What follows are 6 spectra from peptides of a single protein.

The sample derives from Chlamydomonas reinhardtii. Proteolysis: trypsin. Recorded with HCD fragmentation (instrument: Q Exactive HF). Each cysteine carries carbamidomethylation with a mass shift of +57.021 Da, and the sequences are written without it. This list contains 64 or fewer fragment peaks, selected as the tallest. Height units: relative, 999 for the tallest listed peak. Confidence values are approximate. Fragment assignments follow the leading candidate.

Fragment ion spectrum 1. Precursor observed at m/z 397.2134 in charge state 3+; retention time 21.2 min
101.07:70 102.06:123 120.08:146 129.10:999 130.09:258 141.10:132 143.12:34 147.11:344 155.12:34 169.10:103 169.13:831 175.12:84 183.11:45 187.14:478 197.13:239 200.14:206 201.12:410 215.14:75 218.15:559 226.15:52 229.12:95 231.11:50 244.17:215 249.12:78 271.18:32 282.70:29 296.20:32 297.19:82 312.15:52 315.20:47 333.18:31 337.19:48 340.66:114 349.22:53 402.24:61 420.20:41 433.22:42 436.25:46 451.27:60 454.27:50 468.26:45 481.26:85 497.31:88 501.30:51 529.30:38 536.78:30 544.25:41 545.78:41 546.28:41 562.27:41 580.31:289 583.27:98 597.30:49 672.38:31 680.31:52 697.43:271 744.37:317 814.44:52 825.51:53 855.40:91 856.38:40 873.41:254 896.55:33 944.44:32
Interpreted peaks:
ion	m/z
y1 +K	147.11
y2 +A	218.15
y3 +D	333.18
y5 +PV	529.30
y7 +ER	814.44
y8++ +F	481.26
y9++ +E	545.78
b2 +VE	229.12
y1-H2O	129.10
y1-NH3	130.09
y2-H2O	200.14
y9-H2O++	536.78
a2	201.12
PVD internal	312.15
FER internal	433.22
RPVD internal	468.26
immonium E	102.06
immonium F	120.08
y9++ isotope	546.28
Rank 1: VEFERPVDAK
How sure: secure
Other possibilities: none in contention

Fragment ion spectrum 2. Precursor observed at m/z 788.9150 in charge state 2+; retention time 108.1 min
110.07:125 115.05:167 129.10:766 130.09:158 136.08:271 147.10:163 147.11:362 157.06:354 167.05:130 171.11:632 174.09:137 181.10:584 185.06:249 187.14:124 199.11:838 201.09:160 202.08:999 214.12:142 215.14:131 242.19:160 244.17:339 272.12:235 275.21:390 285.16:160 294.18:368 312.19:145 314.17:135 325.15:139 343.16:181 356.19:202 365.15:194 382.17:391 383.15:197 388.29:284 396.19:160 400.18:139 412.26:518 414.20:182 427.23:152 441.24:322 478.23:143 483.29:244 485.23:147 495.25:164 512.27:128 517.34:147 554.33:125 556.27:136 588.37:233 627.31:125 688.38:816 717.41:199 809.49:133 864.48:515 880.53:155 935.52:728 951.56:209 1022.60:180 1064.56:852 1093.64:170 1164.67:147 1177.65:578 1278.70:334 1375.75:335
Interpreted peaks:
ion	m/z
y1 +K	147.11
y2 +K	275.21
y3 +L	388.29
y4 +E	517.34
y5 +A	588.37
y6 +E	717.41
y7 +F	864.48
y8 +A	935.52
y9 +E	1064.56
y10 +L	1177.65
y11 +T	1278.70
y12 +P	1375.75
y12++	688.38
b2 +SN	202.08
b4 +PT	400.18
y1-H2O	129.10
y1-NH3	130.09
b2-NH3	185.06
b4-H2O	382.17
b4-NH3	383.15
b5-H2O	495.25
a2	174.09
PT-CO internal	171.11
PT-H2O internal	181.10
TL-CO internal	187.14
PT internal	199.11
EA internal	201.09
TL internal	215.14
LK internal	242.19
PTL-H2O internal	294.18
PTL internal	312.19
LEA internal	314.17
PTLE internal	441.24
PTLEA internal	512.27
Rank 1: SNPTLEAFEAELKK
How sure: secure
Other possibilities: none in contention

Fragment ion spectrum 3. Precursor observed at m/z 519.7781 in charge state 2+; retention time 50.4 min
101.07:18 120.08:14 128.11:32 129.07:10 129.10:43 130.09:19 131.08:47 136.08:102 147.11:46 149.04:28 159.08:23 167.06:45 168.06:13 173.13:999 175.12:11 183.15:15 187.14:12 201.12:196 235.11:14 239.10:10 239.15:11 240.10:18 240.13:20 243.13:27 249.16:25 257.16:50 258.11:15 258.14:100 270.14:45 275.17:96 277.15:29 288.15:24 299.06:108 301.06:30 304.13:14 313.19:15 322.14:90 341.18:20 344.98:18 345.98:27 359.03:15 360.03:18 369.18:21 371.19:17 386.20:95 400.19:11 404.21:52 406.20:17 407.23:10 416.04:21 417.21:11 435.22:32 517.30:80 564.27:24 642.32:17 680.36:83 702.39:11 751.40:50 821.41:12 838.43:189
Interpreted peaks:
ion	m/z
y1 +K	147.11
y2 +Q	275.17
y3 +E	404.21
y4 +L	517.30
y5 +Y	680.36
y6 +A	751.40
y7 +S	838.43
b2 +SL	201.12
b3 +S	288.15
y1-H2O	129.10
y1-NH3	130.09
y2-H2O	257.16
y2-NH3	258.14
y3-H2O	386.20
b3-H2O	270.14
b4-H2O	341.18
a2	173.13
SA-CO internal	131.08
SA internal	159.08
AY internal	235.11
EQ-H2O internal	240.10
LE internal	243.13
YL-CO internal	249.16
EQ internal	258.11
YL internal	277.15
SAY-H2O internal	304.13
SAY internal	322.14
LEQ internal	371.19
YLE internal	406.20
LSAY internal	435.22
immonium Q	101.07
immonium Y	136.08
Rank 1: SLSAYLEQK
How sure: secure
Other possibilities: none in contention

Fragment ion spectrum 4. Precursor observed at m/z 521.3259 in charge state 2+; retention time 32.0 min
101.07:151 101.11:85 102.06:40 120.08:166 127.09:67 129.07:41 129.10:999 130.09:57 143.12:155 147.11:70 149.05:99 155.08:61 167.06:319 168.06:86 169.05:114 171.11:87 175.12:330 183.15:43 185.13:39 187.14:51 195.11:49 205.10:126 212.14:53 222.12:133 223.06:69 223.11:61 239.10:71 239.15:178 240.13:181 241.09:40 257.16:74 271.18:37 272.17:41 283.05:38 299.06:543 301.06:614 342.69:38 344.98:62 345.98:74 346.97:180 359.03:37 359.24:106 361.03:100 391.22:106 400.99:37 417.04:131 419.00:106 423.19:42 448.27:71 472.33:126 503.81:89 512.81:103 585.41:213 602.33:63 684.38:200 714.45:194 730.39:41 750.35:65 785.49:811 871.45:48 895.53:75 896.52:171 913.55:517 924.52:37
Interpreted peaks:
ion	m/z
y1 +R	175.12
y3 +AI	359.24
y4 +L	472.33
y5 +L	585.41
y6 +E	714.45
y7 +A	785.49
y8 +Q	913.55
b2 +KQ	257.16
y2-NH3	271.18
y8-H2O	895.53
y8-NH3	896.52
y8-H2O++	448.27
b2-H2O	239.15
b2-NH3	240.13
a1	101.11
parent-NH3++	512.81
immonium Q	101.07
immonium E	102.06
Rank 1: KQAELLAIR
How sure: secure
Other possibilities: none in contention

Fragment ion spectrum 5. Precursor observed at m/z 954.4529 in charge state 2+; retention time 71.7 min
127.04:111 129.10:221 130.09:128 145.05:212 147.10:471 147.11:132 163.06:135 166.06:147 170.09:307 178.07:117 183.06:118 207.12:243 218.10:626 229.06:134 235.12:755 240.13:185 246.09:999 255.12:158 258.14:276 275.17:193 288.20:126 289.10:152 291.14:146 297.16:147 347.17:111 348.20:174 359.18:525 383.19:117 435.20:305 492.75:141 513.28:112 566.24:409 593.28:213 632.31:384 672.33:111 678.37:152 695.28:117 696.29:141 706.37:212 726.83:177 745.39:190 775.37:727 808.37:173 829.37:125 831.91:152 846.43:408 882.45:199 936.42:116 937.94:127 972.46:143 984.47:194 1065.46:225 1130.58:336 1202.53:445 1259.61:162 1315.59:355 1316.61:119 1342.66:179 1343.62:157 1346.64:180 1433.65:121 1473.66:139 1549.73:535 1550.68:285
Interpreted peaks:
ion	m/z
y1 +K	147.11
y2 +Q	275.17
y3 +C	435.20
y4 +M	566.24
y5 +E	695.28
y6 +L	808.37
y7 +Q	936.42
y8 +E	1065.46
y9 +H	1202.53
y10 +L	1315.59
y11++ +H	726.83
y12 +P	1549.73
y12++	775.37
y13++ +L	831.91
b2 +NM	246.09
b3 +L	359.18
b5 +PH	593.28
b6 +L	706.37
b8 +HE	972.46
b11 +QLE	1342.66
y1-H2O	129.10
y1-NH3	130.09
y2-NH3	258.14
b2-NH3	229.06
a2	218.10
a6	678.37
PH-CO internal	207.12
PH internal	235.12
CQ internal	289.10
LPH internal	348.20
Rank 1: NMLPHLHEQLEMCQK
How sure: secure
Other possibilities: none in contention

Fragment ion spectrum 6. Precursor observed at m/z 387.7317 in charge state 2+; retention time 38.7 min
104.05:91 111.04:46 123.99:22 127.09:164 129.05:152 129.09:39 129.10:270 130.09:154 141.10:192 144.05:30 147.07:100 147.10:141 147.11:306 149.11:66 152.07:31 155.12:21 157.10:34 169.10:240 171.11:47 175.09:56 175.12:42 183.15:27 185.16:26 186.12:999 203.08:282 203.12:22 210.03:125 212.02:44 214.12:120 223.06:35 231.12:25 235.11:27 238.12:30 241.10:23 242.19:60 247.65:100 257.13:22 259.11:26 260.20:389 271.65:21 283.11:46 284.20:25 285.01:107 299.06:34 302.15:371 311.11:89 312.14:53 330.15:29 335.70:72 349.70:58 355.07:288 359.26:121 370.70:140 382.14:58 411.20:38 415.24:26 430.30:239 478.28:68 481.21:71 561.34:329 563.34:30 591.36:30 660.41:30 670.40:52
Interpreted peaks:
ion	m/z
y1 +K	147.11
y2 +L	260.20
y3 +V	359.26
y4 +A	430.30
y5 +M	561.34
y6 +V	660.41
b2 +NV	214.12
y1-H2O	129.10
y1-NH3	130.09
y2-H2O	242.19
a2	186.12
AVL internal	284.20
VMA internal	302.15
MAVL internal	415.24
immonium M	104.05
Rank 1: NVMAVLK
How sure: secure
Other possibilities: none in contention

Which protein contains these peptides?
Dynein gamma chain, flagellar outer arm (ODA2, Q39575).